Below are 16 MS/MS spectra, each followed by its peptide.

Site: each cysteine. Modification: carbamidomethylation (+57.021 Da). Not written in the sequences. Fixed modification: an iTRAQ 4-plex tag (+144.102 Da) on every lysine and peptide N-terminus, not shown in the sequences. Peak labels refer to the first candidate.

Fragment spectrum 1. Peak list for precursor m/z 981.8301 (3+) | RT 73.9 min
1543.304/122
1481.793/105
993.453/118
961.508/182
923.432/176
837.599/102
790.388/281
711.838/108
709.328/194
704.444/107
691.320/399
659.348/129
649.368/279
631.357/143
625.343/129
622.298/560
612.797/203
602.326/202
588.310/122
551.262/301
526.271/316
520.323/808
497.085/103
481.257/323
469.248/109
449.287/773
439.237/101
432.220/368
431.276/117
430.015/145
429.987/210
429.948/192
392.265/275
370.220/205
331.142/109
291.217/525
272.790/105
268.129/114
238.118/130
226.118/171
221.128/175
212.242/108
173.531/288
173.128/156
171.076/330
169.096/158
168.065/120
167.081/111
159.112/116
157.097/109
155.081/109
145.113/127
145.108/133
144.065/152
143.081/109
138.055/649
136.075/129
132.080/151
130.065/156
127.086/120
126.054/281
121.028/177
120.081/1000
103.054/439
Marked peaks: 291.217 -> y1 +K; 392.265 -> y2 +T; 449.287 -> y3 +G; 520.323 -> y4 +A; 649.368 -> y5 +E; 961.508 -> y8 +PSQ; 481.257 -> y8++; 551.262 -> b3 +NYE; 622.298 -> b4 +A; 709.328 -> b5 +S; 923.432 -> b7 +VD; 431.276 -> y3-H2O; 631.357 -> y5-H2O; 691.320 -> b5-H2O; 790.388 -> b6-H2O; 127.086 -> int GP-CO; 155.081 -> int GP; 169.096 -> int PA; 226.118 -> int GPA; 120.081 -> imm(F); 136.075 -> imm(Y)
Top hit: NYEASVDSLTFSVVTGPAPSQEAGTK, highly likely
PTMs: only the fixed ones; Formula: C123[13C]6H203N31[15N]2O45; Theoretical neutral mass: 2942.4753 Da; Explained intensity: 48%; Cleavages seen: 10 of 25; Taxon: Homo sapiens; Residues the ladder does not order: N1-E3, V6-D7, S8-A18, P19-Q21

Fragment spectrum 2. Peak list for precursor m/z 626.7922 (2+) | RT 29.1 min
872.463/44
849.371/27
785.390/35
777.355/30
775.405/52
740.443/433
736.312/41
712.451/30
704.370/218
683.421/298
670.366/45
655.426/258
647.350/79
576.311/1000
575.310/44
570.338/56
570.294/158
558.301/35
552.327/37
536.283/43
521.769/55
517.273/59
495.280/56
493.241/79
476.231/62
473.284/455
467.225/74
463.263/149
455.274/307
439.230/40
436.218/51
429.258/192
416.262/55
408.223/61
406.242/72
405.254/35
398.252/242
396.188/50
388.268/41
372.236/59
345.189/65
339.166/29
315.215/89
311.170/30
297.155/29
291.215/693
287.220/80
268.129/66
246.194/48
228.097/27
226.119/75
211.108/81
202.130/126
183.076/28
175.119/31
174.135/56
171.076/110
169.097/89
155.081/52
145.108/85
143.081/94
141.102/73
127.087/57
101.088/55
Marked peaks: 175.119 -> y1 +R; 517.273 -> y4 +LND; 777.355 -> y6 +ME; 345.189 -> b2 +AE; 476.231 -> b3 +M; 736.312 -> b5 +ME; 145.108 -> intact tag
Top hit: AEMMELNDR, highly likely
PTMs: only the fixed ones; Formula: C47[13C]3H85N14[15N]O18S2; Theoretical neutral mass: 1251.5709 Da; Explained intensity: 5%; Cleavages seen: 4 of 8; Taxon: Homo sapiens; Residues the ladder does not order: A1-E2, M4-E5, L6-D8

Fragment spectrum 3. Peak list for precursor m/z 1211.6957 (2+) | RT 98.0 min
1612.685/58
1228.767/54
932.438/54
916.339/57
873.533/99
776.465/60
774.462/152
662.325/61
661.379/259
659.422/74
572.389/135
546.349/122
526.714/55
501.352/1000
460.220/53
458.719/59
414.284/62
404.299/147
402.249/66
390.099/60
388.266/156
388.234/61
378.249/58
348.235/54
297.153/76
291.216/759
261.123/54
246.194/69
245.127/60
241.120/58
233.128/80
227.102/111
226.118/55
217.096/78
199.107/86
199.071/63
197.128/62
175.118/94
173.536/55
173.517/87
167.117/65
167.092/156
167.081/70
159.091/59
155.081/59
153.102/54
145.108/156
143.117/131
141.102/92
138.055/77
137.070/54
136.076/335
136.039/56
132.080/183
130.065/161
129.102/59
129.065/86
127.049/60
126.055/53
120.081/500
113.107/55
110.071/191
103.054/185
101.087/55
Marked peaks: 291.216 -> y1 +K; 404.299 -> y2 +L; 501.352 -> y3 +P; 572.389 -> y4 +A; 659.422 -> y5 +S; 546.349 -> b2 +KE; 661.379 -> b3 +D; 774.462 -> b4 +L; 873.533 -> b5 +V; 199.107 -> int PE-CO; 227.102 -> int PE; 120.081 -> imm(F); 159.091 -> imm(W); 145.108 -> intact tag
Top hit: KEDLVFIFWAPESAPLK, highly likely
PTMs: only the fixed ones; Formula: C109[13C]9H180N23[15N]3O28; Theoretical neutral mass: 2421.3673 Da; Explained intensity: 47%; Cleavages seen: 9 of 16; Residues the ladder does not order: K1-E2, F6-E12

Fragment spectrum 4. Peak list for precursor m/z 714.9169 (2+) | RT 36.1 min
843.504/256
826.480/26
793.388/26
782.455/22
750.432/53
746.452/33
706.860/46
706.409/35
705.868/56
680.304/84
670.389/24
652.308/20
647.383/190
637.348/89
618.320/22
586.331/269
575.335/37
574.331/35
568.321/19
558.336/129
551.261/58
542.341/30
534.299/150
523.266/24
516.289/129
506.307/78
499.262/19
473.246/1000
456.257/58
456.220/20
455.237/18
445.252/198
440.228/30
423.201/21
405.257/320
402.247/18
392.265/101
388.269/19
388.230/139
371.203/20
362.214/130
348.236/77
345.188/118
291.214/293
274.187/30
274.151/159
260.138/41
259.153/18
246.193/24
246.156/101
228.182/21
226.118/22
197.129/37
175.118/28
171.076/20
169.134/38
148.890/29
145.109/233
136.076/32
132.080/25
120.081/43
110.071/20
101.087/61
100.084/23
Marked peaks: 291.214 -> y1 +K; 405.257 -> y2 +N; 534.299 -> y3 +E; 647.383 -> y4 +I; 746.452 -> y5 +V; 843.504 -> y6 +P; 274.151 -> b1 +E; 345.188 -> b2 +A; 473.246 -> b3 +Q; 586.331 -> b4 +L; 782.455 -> b6 +PV; 274.187 -> y1-NH3; 388.230 -> y2-NH3; 516.289 -> y3-H2O; 826.480 -> y6-NH3; 455.237 -> b3-H2O; 456.220 -> b3-NH3; 568.321 -> b4-H2O; 246.156 -> a1; 445.252 -> a3; 558.336 -> a4; 706.409 -> parent-NH3++; 169.134 -> int PV-CO; 197.129 -> int PV; 145.109 -> intact tag
Top hit: EAQLPVIENK, almost certain
PTMs: only the fixed ones; Formula: C58[13C]6H109N15[15N]2O19; Theoretical neutral mass: 1427.8228 Da; Explained intensity: 71%; Cleavages seen: 9 of 9; Taxon: Homo sapiens; Residues the ladder does not order: none

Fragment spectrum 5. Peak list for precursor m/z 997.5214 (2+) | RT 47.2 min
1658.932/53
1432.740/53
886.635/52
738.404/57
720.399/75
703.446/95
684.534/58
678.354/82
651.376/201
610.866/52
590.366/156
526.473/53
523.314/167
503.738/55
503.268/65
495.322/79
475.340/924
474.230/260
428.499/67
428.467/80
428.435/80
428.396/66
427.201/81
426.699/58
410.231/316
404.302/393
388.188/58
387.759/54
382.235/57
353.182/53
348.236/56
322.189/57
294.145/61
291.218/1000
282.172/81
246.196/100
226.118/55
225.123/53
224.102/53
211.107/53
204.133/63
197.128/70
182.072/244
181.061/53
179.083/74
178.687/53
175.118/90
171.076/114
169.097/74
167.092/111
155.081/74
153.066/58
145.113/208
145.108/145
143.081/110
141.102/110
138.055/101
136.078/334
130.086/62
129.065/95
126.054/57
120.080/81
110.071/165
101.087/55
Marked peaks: 291.218 -> y1 +K; 404.302 -> y2 +L; 475.340 -> y3 +A; 590.366 -> y4 +D; 703.446 -> y5 +I; 282.172 -> b1 +H; 410.231 -> b2 +Q; 523.314 -> b3 +I; 651.376 -> b4 +Q; 738.404 -> b5 +S; 720.399 -> b5-H2O; 382.235 -> a2; 495.322 -> a3; 110.071 -> imm(H); 136.078 -> imm(Y)
Top hit: HQIQSYTCEIDALK, almost certain
PTMs: only the fixed ones; Formula: C81[13C]6H140N22[15N]2O27S; Theoretical neutral mass: 1993.0182 Da; Explained intensity: 51%; Cleavages seen: 10 of 13; Taxon: Homo sapiens; Residues the ladder does not order: Y6-E9

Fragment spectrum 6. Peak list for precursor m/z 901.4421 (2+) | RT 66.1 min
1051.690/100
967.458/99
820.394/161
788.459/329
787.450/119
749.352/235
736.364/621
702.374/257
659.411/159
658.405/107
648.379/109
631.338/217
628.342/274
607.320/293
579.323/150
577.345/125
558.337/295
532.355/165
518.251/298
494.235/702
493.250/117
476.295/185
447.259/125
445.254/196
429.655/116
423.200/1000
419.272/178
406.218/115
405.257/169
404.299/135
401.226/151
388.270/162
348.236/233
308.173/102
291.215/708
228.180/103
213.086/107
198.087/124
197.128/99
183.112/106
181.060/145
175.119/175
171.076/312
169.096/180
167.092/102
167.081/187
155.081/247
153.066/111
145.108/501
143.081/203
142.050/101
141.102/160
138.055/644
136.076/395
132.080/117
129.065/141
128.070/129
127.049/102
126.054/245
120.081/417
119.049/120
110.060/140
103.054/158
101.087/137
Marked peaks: 175.119 -> y1 +R; 749.352 -> y8; 820.394 -> y9 +A; 967.458 -> y10 +F; 308.173 -> b1 +Y; 423.200 -> b2 +D; 494.235 -> b3 +A; 607.320 -> b4 +L; 736.364 -> b5 +E; 579.323 -> a4; 120.081 -> imm(F); 136.076 -> imm(Y); 145.108 -> intact tag
Top hit: YDALEVFAGSGTSGQR, almost certain
PTMs: only the fixed ones; Formula: C75[13C]3H120N21[15N]O27; Theoretical neutral mass: 1800.8764 Da; Explained intensity: 34%; Cleavages seen: 9 of 15; Taxon: Homo sapiens; Residues the ladder does not order: G9-Q15

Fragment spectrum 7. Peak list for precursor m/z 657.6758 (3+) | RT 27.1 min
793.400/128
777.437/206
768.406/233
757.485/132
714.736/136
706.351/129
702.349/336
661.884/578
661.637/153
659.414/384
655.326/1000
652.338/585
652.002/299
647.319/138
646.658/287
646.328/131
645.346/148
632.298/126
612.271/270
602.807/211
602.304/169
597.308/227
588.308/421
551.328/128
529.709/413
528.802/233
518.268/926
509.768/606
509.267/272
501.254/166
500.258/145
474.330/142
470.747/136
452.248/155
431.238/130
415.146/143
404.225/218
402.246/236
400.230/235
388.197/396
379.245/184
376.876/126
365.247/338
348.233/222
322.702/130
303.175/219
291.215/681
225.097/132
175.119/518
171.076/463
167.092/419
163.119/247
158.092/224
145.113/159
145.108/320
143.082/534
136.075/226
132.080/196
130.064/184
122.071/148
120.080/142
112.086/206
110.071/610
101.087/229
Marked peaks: 175.119 -> y1 +R; 303.175 -> y2 +Q; 431.238 -> y3 +Q; 518.268 -> y4 +S; 655.326 -> y5 +H; 768.406 -> y6 +L; 388.197 -> b2 +QD; 452.248 -> b5++ +NKE; 509.267 -> b6++ +N; 602.304 -> b7++ +W; 158.092 -> y1-NH3; 500.258 -> y4-H2O; 652.002 -> parent-NH3+++; 110.071 -> imm(H); 112.086 -> imm(R-NH3); 145.108 -> intact tag; 602.807 -> b7++ isotope; 652.338 -> parent-NH3+++ isotope
Top hit: QDNKENWLHSQQR, almost certain
PTMs: only the fixed ones; Formula: C78[13C]6H131N27[15N]2O26; Theoretical neutral mass: 1969.9962 Da; Explained intensity: 37%; Cleavages seen: 9 of 12; Taxon: Homo sapiens; Residues the ladder does not order: Q1-D2, N3-E5

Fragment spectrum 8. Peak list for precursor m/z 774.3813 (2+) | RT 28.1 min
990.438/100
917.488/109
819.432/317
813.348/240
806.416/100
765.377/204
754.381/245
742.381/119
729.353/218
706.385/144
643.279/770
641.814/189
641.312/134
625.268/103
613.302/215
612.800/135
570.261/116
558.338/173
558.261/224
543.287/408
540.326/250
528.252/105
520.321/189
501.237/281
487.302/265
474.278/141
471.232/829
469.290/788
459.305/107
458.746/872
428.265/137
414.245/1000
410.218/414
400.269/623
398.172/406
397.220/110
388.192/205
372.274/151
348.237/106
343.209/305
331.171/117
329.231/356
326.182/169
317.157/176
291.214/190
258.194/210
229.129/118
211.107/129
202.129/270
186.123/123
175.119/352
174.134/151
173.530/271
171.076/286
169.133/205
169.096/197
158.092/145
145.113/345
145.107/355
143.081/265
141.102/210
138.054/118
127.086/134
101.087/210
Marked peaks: 175.119 -> y1 +R; 343.209 -> y3 +PA; 414.245 -> y4 +A; 543.287 -> y5 +E; 729.353 -> y7 +GE; 990.438 -> y9 +TC; 258.194 -> b1 +I; 329.231 -> b2 +A; 400.269 -> b3 +A; 487.302 -> b4 +S; 558.338 -> b5 +A; 158.092 -> y1-NH3; 229.129 -> y2-NH3; 326.182 -> y3-NH3; 397.220 -> y4-NH3; 469.290 -> b4-H2O; 540.326 -> b5-H2O; 372.274 -> a3; 459.305 -> a4; 765.377 -> parent-H2O++
Top hit: IAASATCGEEAPAR, almost certain
PTMs: only the fixed ones; Formula: C60[13C]3H106N19[15N]O23S; Theoretical neutral mass: 1546.7531 Da; Explained intensity: 36%; Cleavages seen: 10 of 13; Taxon: Homo sapiens; Residues the ladder does not order: T6-C7, G8-E9, P12-A13

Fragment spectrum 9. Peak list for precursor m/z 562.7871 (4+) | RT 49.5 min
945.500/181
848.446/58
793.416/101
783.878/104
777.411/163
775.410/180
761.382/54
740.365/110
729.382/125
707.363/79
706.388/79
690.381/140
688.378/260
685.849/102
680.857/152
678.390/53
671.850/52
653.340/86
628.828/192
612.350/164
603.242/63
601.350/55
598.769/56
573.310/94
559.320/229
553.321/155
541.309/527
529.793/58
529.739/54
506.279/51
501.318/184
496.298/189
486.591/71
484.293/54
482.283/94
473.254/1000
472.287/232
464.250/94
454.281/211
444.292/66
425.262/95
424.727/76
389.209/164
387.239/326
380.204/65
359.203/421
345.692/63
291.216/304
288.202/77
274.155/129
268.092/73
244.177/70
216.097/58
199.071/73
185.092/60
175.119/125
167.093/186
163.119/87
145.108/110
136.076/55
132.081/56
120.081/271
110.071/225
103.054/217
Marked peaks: 291.216 -> y1 +K; 454.281 -> y2 +Y; 601.350 -> y3 +F; 761.382 -> y4 +C; 529.739 -> y6++ +HC; 274.155 -> b1 +E; 387.239 -> b2 +L; 484.293 -> b3 +P; 612.350 -> b4 +Q; 216.097 -> int ASG; 110.071 -> imm(H); 120.081 -> imm(F); 136.076 -> imm(Y)
Top hit: ELPQASGLLHHCCFYK, almost certain
PTMs: only the fixed ones; Formula: C95[13C]6H154N26[15N]2O26S2; Theoretical neutral mass: 2247.1172 Da; Explained intensity: 21%; Cleavages seen: 9 of 15; Taxon: Homo sapiens; Residues the ladder does not order: A5-H10, H11-C12

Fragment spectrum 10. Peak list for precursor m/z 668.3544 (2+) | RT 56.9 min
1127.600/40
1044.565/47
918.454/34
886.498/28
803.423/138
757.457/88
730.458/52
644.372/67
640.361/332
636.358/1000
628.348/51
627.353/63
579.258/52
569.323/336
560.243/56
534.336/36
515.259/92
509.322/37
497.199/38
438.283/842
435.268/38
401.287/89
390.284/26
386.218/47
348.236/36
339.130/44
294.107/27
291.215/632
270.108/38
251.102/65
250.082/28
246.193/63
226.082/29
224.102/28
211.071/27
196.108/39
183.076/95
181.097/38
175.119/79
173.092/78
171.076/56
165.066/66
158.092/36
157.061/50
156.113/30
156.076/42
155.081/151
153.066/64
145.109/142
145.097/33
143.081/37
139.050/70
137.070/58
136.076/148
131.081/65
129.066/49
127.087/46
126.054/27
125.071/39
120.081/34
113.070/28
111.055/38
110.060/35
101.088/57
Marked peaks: 175.119 -> y1 +R; 401.287 -> y3 +II; 644.372 -> y5 +NE; 757.457 -> y6 +I; 886.498 -> y7 +E; 1044.565 -> y9 +SA; 579.258 -> b4; 158.092 -> y1-NH3; 386.218 -> b3-CH4SO; 515.259 -> b4-CH4SO; 636.358 -> parent-CH4SO++; 145.109 -> intact tag
Top hit: M(ox)SAEINEIIR, highly likely
PTMs: oxidation on M1; Formula: C53[13C]3H98N15[15N]O19S; Theoretical neutral mass: 1334.6986 Da; Explained intensity: 28%; Cleavages seen: 6 of 9; Taxon: Homo sapiens; Residues the ladder does not order: S2-A3, N6-E7

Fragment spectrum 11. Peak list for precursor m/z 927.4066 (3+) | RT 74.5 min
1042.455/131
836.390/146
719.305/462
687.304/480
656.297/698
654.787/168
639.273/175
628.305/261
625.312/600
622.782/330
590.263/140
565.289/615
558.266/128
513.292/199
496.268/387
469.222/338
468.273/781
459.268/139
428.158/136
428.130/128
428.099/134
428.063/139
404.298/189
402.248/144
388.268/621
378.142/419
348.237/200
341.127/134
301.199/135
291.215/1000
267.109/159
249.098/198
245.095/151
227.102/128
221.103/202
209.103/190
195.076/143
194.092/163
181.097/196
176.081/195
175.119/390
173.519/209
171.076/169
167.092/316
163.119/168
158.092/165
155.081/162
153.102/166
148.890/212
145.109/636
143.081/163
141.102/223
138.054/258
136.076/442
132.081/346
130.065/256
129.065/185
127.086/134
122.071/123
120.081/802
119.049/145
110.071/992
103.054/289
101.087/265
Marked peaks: 175.119 -> y1 +R; 469.222 -> y3 +MY; 625.312 -> y5 +GV; 496.268 -> b3 +FGF; 656.297 -> b4 +C; 1042.455 -> b8; 590.263 -> b9++ +H; 654.787 -> b10++ +E; 719.305 -> b11++ +E; 158.092 -> y1-NH3; 836.390 -> b6-CH4SO; 468.273 -> a3; 628.305 -> a4; 110.071 -> imm(H); 120.081 -> imm(F); 136.076 -> imm(Y); 145.109 -> intact tag
Top hit: FGFCPM(ox)AAHEEICTTNEGVMYR, highly likely
PTMs: oxidation on M6; Formula: C116[13C]3H178N31[15N]O37S4; Theoretical neutral mass: 2779.1984 Da; Explained intensity: 41%; Cleavages seen: 9 of 21; Taxon: Homo sapiens; Residues the ladder does not order: F1-F3, P5-A8, I12-E17, G18-V19, M20-Y21

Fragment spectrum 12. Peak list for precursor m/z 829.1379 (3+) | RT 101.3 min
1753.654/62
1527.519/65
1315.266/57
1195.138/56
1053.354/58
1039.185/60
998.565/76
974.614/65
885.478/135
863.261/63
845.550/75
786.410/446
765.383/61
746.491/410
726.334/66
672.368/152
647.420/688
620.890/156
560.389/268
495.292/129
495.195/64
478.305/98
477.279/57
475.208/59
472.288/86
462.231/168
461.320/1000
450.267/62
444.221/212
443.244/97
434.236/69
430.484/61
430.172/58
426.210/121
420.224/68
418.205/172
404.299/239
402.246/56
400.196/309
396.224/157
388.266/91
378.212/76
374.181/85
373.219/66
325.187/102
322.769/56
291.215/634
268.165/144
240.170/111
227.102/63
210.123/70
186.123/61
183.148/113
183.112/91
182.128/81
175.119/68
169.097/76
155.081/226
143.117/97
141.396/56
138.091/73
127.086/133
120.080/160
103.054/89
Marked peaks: 291.215 -> y1 +K; 404.299 -> y2 +I; 461.320 -> y3 +G; 560.389 -> y4 +V; 647.420 -> y5 +S; 746.491 -> y6 +V; 845.550 -> y7 +V; 620.890 -> y11++; 462.231 -> b3 +DTT; 672.368 -> b5 +PL; 786.410 -> b6 +N; 885.478 -> b7 +V; 998.565 -> b8 +L; 478.305 -> y8-H2O++; 444.221 -> b3-H2O; 434.236 -> a3; 127.086 -> int PG-CO; 155.081 -> int PG; 268.165 -> int PGI; 325.187 -> int PLN; 396.224 -> int PGIQ; 495.292 -> int PGIQV
Top hit: DTTPLNVLCSPGIQVVSVGIK, almost certain
PTMs: only the fixed ones; Formula: C104[13C]6H189N27[15N]2O33S; Theoretical neutral mass: 2484.3865 Da; Explained intensity: 62%; Cleavages seen: 13 of 20; Taxon: Homo sapiens; Residues the ladder does not order: D1-T3, P4-L5, C9-S10, P11-Q14

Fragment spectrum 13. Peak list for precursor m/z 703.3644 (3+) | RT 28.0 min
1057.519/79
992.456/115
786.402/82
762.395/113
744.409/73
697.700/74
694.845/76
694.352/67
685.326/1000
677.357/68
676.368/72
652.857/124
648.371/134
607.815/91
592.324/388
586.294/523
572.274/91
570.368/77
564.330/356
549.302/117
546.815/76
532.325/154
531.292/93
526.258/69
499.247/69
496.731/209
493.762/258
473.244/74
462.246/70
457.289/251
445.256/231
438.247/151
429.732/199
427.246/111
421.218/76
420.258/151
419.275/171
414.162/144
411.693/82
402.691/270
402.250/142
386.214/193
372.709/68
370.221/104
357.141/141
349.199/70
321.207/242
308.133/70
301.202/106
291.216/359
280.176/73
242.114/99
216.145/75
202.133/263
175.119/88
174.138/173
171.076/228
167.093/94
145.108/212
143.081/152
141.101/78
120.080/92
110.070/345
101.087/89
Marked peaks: 291.216 -> y1 +K; 420.258 -> y2 +E; 549.302 -> y3 +E; 648.371 -> y4 +V; 744.409 -> b6; 372.709 -> b6++; 429.732 -> b7++ +N; 493.762 -> b8++ +Q; 607.815 -> b10++ +VE; 402.250 -> y2-H2O; 531.292 -> y3-H2O; 421.218 -> b7-NH3++; 697.700 -> parent-NH3+++; 145.108 -> intact tag
Top hit: RGSIGENQVEVM(ox)VEEK, almost certain
PTMs: oxidation on M12; Formula: C82[13C]6H150N24[15N]2O31S; Theoretical neutral mass: 2107.0823 Da; Explained intensity: 20%; Cleavages seen: 8 of 15; Taxon: Homo sapiens; Residues the ladder does not order: R1-E6, V9-E10, V11-M12

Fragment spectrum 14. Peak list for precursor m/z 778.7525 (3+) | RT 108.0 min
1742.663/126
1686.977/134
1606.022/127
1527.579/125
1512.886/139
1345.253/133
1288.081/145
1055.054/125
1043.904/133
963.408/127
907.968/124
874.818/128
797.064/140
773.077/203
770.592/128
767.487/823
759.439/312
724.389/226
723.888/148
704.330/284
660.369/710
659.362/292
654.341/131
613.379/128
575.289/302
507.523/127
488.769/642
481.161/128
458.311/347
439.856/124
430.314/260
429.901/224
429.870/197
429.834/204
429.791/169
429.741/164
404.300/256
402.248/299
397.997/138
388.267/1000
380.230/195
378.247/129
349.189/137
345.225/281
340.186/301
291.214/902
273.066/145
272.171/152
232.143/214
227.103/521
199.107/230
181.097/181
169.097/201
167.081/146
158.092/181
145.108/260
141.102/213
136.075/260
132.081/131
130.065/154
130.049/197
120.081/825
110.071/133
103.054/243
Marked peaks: 575.289 -> y5; 704.330 -> y6 +E; 488.769 -> y7++ +K; 659.362 -> y10++ +LVE; 723.888 -> y11++ +E; 232.143 -> b1 +S; 345.225 -> b2 +L; 458.311 -> b3 +L; 660.369 -> b5 +SD; 759.439 -> b6 +V; 158.092 -> y1-NH3; 430.314 -> a3; 773.077 -> parent-NH3+++; 145.108 -> intact tag; 724.389 -> y11++ isotope
Top hit: SLLSDVEELVEKENQASR, almost certain
PTMs: only the fixed ones; Formula: C93[13C]6H168N26[15N]2O36; Theoretical neutral mass: 2333.2318 Da; Explained intensity: 29%; Cleavages seen: 10 of 17; Taxon: Homo sapiens; Residues the ladder does not order: S4-D5, L9-E11, N14-R18

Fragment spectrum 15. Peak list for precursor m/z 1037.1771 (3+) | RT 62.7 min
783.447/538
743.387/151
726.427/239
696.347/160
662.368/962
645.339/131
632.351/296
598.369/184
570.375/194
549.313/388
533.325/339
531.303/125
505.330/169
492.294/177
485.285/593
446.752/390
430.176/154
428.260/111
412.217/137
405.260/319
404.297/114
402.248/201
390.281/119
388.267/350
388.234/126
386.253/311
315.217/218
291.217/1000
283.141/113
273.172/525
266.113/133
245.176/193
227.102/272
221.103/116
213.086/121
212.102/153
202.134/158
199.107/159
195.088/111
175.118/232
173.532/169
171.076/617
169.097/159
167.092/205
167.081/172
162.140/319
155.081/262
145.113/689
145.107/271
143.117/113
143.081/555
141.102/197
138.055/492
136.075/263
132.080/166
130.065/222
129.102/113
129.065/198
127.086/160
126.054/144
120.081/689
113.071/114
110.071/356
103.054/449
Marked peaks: 291.217 -> y1 +K; 405.260 -> y2 +N; 492.294 -> y3 +S; 549.313 -> y4 +G; 696.347 -> y5 +M(ox); 273.172 -> b1 +Q; 386.253 -> b2 +I; 533.325 -> b3 +F; 662.368 -> b4 +E; 388.234 -> y2-NH3; 531.303 -> y4-H2O; 632.351 -> y5-CH4SO; 645.339 -> b4-NH3; 245.176 -> a1; 505.330 -> a3; 110.071 -> imm(H); 120.081 -> imm(F)
Top hit: QIFEPGLGMEHCDTLNVSLQM(ox)GSNK, highly likely
PTMs: oxidation on M21; Formula: C126[13C]6H213N35[15N]2O43S3; Theoretical neutral mass: 3108.4922 Da; Explained intensity: 36%; Cleavages seen: 9 of 24; Taxon: Homo sapiens; Residues the ladder does not order: P5-Q20

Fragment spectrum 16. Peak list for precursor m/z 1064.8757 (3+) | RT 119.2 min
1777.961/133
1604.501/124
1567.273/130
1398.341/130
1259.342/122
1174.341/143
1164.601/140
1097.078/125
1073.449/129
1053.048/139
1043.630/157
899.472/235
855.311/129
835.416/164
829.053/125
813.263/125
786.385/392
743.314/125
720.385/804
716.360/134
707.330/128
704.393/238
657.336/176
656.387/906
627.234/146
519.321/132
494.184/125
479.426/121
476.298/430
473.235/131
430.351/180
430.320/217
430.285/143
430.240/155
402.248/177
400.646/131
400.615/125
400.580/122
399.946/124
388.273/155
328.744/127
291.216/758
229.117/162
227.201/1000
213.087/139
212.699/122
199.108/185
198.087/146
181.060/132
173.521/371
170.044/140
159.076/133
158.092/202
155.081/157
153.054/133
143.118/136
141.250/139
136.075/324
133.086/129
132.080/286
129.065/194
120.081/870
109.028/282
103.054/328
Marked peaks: 291.216 -> y1 +K; 476.298 -> y3 +GQ; 720.385 -> y5 +PM(ox); 835.416 -> y6 +D; 657.336 -> b4; 786.385 -> b5 +E; 899.472 -> b6 +I; 402.248 -> y2-NH3; 656.387 -> y5-CH4SO; 473.235 -> y7-H2O++; 120.081 -> imm(F); 136.075 -> imm(Y)
Top hit: TTYFEIFTAGAGTGEVEVVIQDPM(ox)GQK, highly likely
PTMs: oxidation on M24; Formula: C137[13C]6H222N32[15N]2O46S; Theoretical neutral mass: 3191.5940 Da; Explained intensity: 37%; Cleavages seen: 7 of 26; Taxon: Homo sapiens; Residues the ladder does not order: T1-F4, F7-Q21, P23-M24, G25-Q26

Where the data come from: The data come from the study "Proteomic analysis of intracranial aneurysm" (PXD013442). Sample species: Homo sapiens. Conditions of this sample: material: brain vessel tissue; groups in itraq mix: control and three intracranial aneurysm subgroups (pooled). Cleavage enzyme: trypsin. Instrument = LTQ Orbitrap; fragmentation = HCD.